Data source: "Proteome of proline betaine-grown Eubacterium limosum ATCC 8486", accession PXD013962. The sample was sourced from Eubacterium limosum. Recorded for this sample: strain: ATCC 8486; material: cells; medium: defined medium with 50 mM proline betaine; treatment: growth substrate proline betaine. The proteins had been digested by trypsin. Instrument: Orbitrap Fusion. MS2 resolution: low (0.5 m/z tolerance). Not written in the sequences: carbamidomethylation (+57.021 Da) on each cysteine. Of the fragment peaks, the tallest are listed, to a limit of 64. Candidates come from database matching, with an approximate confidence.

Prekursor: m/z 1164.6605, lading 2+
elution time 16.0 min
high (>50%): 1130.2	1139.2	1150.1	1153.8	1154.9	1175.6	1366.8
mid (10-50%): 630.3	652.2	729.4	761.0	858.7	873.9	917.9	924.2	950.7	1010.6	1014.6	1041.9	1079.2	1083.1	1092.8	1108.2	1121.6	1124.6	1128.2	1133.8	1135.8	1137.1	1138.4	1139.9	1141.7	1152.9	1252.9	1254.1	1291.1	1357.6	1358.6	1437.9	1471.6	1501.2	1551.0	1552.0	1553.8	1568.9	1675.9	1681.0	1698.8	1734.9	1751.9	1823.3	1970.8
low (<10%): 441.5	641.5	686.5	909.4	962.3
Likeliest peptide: TAIGSFGGSLANVPVVDLGTIVIK - 0.90
Modifications: none
Formula: C106H178N26O32
Monoisotopic mass: 2327.3100 Da
Intensity explained: 34%
Bonds covered: 8 of 23
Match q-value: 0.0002
Source protein: Acetyl-CoA acetyltransferase (B2M23_01195, A0AAC9QRC8)
Measured neutral mass: 2327.306 Da
Fragment annotation: 630.3 is y6 | 858.7 is y8 | 1135.8 is y11-H2O | 1153.8 is y11 | 1175.6 is b13 | 1252.9 is y12 | 1254.1 is y12 13C | 1366.8 is y13 | 1437.9 is y14 | 1551.0 is y15 | 1552.0 is y15 13C | 1568.9 is b17-NH3 | 1681.0 is b18-H2O | 1698.8 is b18 | 1751.9 is y18